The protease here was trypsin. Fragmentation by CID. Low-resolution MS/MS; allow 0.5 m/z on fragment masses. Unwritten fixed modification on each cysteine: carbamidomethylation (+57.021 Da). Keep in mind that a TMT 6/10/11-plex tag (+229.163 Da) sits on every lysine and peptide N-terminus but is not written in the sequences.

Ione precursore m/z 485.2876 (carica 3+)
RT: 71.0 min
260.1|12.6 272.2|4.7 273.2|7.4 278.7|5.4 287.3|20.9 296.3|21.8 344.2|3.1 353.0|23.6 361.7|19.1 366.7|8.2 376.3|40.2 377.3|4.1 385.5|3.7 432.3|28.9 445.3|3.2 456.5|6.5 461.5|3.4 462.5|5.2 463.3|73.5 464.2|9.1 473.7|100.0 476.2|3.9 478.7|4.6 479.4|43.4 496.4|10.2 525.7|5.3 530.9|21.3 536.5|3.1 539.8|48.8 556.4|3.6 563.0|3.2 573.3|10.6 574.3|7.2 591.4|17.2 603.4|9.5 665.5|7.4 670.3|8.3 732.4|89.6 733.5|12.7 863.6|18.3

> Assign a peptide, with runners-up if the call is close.
#1 LLFEMQSK [very high]

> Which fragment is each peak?
y1 at 376.3, y2 at 463.3, y3 at 591.4, y3^2 at 296.3, y4^2 at 361.7, y7^2 at 556.4, b2 at 456.5, b3 at 603.4, b4 at 732.4, b4^2 at 366.7, b5 at 863.6, b5^2 at 432.3, b6^2 at 496.4, b7^2 at 539.8, y2-H2O at 445.3, y3-H2O at 573.3, y4-H2O^2 at 353.0, b7-H2O^2 at 530.9, precursor-H2O^3 at 479.4, y1 M+1 at 377.3, y2 M+1 at 464.2, b4 M+1 at 733.5

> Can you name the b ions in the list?
b2, b3, b4, b5, b6 and b7.

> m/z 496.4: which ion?
m/z 496.4 is identified as b6^2, representing the first 6 residues (LLFEMQ), charge 2+.

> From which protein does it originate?
Optineurin (Optn, Q8K3K8, Mus musculus), residues 84 to 91.